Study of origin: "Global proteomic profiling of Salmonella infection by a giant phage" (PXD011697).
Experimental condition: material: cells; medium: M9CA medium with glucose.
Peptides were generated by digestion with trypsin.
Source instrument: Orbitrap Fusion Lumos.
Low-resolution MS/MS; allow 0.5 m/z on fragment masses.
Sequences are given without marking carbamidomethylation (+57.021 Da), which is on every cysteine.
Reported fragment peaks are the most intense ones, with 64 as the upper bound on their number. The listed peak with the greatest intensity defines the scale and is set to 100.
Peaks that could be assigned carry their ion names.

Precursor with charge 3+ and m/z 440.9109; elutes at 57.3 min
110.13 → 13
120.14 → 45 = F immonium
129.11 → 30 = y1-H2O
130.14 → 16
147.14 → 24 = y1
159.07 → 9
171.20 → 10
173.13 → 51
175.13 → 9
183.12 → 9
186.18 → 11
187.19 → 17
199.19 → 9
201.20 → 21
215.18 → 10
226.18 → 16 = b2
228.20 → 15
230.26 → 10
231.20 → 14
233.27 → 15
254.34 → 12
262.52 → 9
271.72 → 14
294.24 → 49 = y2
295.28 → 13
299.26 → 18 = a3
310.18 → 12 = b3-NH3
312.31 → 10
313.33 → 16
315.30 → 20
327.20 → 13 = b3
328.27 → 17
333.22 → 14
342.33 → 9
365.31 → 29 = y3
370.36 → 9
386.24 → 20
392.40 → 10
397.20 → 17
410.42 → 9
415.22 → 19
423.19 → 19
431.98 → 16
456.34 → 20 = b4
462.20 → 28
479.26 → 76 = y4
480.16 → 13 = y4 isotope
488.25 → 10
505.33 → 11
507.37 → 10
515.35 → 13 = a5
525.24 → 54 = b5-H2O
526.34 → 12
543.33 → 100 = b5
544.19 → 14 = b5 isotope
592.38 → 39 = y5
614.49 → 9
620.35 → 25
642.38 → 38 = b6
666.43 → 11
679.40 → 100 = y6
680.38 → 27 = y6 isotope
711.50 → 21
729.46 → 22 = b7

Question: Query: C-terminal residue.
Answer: Lysine, K.

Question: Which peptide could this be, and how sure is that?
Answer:
  KPTESVSLNAFK [confident]

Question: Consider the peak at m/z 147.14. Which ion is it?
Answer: For m/z 147.14, the assignment is y1: the last residue (K), charge 1+.